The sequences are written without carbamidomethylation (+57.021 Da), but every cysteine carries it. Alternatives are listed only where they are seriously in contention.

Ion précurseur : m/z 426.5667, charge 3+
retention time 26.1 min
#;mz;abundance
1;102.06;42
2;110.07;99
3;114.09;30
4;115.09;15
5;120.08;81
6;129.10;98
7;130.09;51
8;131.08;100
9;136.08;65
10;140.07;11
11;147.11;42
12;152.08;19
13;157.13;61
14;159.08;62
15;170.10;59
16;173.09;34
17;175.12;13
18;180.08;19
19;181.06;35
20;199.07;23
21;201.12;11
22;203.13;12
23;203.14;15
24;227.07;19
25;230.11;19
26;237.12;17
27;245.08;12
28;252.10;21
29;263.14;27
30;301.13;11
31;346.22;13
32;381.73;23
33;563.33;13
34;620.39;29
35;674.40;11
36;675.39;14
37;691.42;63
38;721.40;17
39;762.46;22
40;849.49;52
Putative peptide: EDAISAAFRGLK 99%
PTMs: none
Calculated monoisotopic mass: 1276.6776 Da
Precursor mass error: +0.6 ppm
Share of listed intensity explained: 42%
Bond coverage: 6 of 11
Observed mass: 1276.678 Da
Fragment matches:
mz,ion
129.10,y1-H2O
120.08,immonium F
691.42,y6
849.49,y8
130.09,y1-NH3
147.11,y1
102.06,a1
620.39,y5
381.73,y7^2
762.46,y7
230.11,internal SAA
227.07,b2-H2O
346.22,y6^2
245.08,b2
674.40,y6-NH3

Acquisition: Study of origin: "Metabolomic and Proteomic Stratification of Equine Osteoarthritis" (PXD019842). The analysed material came from Equus caballus. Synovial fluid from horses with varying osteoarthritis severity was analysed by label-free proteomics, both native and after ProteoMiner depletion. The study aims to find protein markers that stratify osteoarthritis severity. Peptides were generated by digestion with trypsin. Instrument | Q Exactive.